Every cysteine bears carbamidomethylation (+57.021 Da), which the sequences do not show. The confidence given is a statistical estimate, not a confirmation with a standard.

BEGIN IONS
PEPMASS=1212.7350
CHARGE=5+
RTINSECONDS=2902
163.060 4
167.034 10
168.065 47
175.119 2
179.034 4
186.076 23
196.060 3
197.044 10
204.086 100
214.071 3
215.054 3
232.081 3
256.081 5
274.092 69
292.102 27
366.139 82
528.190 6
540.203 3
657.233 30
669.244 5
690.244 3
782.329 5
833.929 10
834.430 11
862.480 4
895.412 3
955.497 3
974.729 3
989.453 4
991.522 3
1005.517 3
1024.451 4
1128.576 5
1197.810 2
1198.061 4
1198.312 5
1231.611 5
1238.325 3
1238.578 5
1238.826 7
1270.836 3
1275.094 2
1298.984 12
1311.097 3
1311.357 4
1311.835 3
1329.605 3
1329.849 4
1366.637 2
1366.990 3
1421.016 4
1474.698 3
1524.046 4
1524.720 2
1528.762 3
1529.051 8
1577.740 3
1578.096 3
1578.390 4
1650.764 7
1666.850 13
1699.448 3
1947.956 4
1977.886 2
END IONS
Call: ADTHDEILEGLNFNLTEIPEAQIHEGFQELLR plus an N-glycan near 2368 Da; its composition is open
Confidence in the match: fairly confident, 90%
Neutral mass: 6058.639 Da
Matched peaks: HexNAc-2H2O 168.065 | y1 175.119 | HexNAc-H2O 186.076 | HexNAc 204.086 | NeuAc-H2O 274.092 | NeuAc 292.102 | HexHexNAc 366.139 | Hex2HexNAc 528.190 | b5 540.203 | HexHexNAcNeuAc 657.233 | b6 669.244 | b7 782.329 | y14^2 833.929 | y14^2 13C 834.430 | y7 862.480 | b8 895.412 | y8 991.522 | y17^2 1005.517 | b9 1024.451 | y9 1128.576 | Y4^3 1474.698 | y14 1666.850 | Y1^2 1947.956

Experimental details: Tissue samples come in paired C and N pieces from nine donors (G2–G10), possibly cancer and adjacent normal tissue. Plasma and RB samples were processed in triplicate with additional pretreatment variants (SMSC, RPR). Recorded for this sample: material: plasma. The protein sample was treated with trypsin for digestion. Ions fragmented via HCD.